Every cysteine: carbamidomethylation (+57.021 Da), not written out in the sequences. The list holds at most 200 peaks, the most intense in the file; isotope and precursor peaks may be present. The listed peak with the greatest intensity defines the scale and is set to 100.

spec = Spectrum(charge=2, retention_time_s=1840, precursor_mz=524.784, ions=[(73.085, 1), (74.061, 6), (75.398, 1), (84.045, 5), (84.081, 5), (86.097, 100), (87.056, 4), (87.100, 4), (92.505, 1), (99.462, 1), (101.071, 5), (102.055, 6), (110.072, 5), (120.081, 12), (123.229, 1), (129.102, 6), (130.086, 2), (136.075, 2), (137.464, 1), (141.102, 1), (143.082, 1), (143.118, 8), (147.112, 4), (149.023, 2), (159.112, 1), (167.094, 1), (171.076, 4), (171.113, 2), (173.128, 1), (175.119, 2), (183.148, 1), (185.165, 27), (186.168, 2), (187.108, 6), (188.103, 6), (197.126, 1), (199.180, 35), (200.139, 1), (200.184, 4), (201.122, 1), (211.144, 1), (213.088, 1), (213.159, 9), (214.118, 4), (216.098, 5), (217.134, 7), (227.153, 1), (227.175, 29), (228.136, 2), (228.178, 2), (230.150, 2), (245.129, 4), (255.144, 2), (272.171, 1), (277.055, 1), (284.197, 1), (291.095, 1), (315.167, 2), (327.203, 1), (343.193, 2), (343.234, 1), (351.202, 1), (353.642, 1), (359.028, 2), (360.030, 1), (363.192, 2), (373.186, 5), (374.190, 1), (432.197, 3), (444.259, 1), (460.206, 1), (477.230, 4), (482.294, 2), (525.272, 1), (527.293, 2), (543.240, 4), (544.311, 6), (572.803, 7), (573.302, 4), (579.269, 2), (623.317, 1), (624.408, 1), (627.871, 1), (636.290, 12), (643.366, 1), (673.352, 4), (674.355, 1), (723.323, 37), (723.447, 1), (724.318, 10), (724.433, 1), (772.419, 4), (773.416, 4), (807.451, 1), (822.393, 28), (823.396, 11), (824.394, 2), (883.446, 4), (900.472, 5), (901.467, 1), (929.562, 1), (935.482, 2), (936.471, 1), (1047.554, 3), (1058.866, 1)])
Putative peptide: LLVSGFCPR
ID confidence: 99%
Not ruled out: n/a
Mods: only the fixed ones | Formula: C47H77N13O12S | Bond coverage: 8 of 8 | From protein: Esterase OVCA2 (OVCA2, Q8WZ82) | Residues: 146-154 | Taxon: Homo sapiens | Measured neutral mass: 1047.553 Da
Assigned peaks:
86.097  L/I immonium
723.323  y6
199.180  a2
227.175  b2
822.393  y7
185.165  int LV-CO
120.081  F immonium
636.290  y5
823.396  y7 13C
213.159  int LV
187.108  int VS
87.100  L/I immonium 13C
200.184  a2 13C
432.197  y3
228.178  b2 13C
579.269  y4
935.482  y8
824.394  y7 13C2
255.144  y2-NH3
175.119  y1
186.168  int LV-CO 13C
272.171  y2
159.112  int VS-CO

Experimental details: Species of origin: Homo sapiens. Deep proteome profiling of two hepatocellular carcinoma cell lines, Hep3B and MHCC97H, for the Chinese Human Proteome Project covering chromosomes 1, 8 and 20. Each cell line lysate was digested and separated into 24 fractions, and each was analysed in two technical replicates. Conditions of this sample: run type: fraction series; strain: MHCC97H; material: cells; health: hepatocellular carcinoma; method: Q Exactive, data-dependent LC-MS/MS; fraction: fraction 17. Note that fragmentation was by HCD.